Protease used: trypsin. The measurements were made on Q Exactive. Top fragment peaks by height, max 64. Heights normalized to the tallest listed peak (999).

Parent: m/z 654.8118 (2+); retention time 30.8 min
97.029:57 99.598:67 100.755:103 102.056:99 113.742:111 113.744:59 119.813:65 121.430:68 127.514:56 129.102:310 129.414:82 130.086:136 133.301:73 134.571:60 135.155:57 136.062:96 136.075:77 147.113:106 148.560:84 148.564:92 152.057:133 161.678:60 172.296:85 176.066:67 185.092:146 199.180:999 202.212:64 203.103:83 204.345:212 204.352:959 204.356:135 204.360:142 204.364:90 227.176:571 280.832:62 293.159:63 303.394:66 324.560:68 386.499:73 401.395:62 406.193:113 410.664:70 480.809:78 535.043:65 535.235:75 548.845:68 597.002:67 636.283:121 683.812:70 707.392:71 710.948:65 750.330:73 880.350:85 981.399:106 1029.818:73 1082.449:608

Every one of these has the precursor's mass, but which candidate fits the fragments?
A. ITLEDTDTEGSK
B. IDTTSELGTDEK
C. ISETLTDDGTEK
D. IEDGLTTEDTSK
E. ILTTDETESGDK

Choice E (ILTTDETESGDK). Per candidate, the matched b and y ions number 3 for A, 1 for B, 1 for C, 1 for D and 8 for E.

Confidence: 99%
Explained peaks: 102.056: imm E | 129.102: y1-H2O | 130.086: y1-NH3 | 147.113: y1 | 199.180: a2 | 227.176: b2 | 406.193: y4 | 535.235: y5 | 636.283: y6 | 880.350: y8 | 981.399: y9 | 1082.449: y10